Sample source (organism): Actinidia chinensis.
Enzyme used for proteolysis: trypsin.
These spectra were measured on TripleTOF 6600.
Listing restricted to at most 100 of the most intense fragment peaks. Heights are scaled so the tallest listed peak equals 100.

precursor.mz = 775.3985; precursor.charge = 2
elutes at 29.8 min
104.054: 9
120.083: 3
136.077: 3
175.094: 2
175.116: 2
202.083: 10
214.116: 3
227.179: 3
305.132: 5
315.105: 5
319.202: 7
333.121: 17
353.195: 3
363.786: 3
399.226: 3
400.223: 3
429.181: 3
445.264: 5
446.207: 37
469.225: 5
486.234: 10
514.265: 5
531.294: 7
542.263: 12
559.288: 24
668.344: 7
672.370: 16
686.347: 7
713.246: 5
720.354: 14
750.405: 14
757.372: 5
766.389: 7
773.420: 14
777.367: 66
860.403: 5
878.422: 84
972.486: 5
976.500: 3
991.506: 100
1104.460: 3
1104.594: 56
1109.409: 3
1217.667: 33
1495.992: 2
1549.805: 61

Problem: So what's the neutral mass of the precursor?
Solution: A neutral mass of 1548.782 Da follows from (m/z − 1.00728) × 2.

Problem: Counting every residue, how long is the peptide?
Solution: It has 15 residues.

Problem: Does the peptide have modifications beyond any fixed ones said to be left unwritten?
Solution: None.

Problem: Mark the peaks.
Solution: immonium M at 104.054, b2 at 202.083, a3 at 305.132, y3 at 319.202, b3 at 333.121, b4-17 at 429.181, b4 at 446.207, a5 at 531.294, b5-17 at 542.263, b5 at 559.288, b6 at 672.370, y7 at 720.354, precursor-18^2 at 766.389, b7 at 773.420, y8 at 777.367, y9-18 at 860.403, y9 at 878.422, y10 at 991.506, y11 at 1104.594, y12 at 1217.667

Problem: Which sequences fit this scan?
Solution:
1) NSMLLITGSADQTAK | confident, 99%

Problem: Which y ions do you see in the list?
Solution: y3, y7, y8, y9, y10, y11 and y12.

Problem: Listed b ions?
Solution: b2, b3, b4, b5, b6 and b7.

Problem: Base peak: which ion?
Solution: m/z 991.506 is assigned as y10, that is, the last 10 residues (ITGSADQTAK), charge 1+.

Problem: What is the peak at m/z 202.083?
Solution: Peak m/z 202.083 -> b2: the first 2 residues (NS), charge 1+.